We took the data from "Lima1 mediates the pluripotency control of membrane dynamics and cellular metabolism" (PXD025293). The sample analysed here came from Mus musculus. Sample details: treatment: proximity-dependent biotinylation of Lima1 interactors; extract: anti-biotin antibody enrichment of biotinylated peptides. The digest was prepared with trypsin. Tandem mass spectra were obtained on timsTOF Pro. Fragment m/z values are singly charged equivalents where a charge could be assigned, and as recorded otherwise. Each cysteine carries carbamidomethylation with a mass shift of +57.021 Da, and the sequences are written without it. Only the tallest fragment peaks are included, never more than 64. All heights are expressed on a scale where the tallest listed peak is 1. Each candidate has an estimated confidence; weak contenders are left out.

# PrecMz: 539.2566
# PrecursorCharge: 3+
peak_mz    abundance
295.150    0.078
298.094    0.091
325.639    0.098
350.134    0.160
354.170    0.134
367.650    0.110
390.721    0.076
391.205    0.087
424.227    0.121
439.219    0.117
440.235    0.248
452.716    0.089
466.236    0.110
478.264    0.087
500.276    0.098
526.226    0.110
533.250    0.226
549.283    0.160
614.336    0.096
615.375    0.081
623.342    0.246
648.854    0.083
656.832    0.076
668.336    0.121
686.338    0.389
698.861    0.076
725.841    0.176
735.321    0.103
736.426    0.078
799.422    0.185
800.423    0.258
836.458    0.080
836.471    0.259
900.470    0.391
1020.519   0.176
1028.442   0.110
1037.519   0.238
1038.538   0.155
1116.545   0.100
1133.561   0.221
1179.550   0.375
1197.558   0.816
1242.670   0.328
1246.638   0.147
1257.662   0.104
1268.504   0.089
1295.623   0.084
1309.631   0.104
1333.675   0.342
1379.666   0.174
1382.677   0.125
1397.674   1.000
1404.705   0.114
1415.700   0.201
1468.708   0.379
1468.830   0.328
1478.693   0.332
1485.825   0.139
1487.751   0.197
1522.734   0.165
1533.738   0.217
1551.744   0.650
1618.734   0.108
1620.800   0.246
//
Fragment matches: y_2-NH3 295.150 | y_3 440.235 | precursor-H2O 3+ 533.250 | y_5 686.338 | y_6 799.422 | y_7-CH4SO 836.471 | y_7 900.470 | y_8 1037.519 | y_9-CH4SO 1133.561 | y_9-H2O 1179.550 | y_9 1197.558 | y_10-CH4SO 1246.638 | y_11-CH4SO 1333.675 | y_11-H2O 1379.666 | y_11 1397.674 | y_12-CH4SO 1404.705 | y_12 1468.708
Leading candidate: M[+15.9949]ASICHTLM[+15.9949]VQHR
Confidence in the match: firm, 99%
Competing matches: none in contention
Elemental formula: C65H110N22O20S3
Monoisotopic mass: 1614.7429 Da
Error: +3.1 ppm
Bond coverage: 8 of 12
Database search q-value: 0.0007
Species: Mus musculus
Measured neutral mass: 1614.748 Da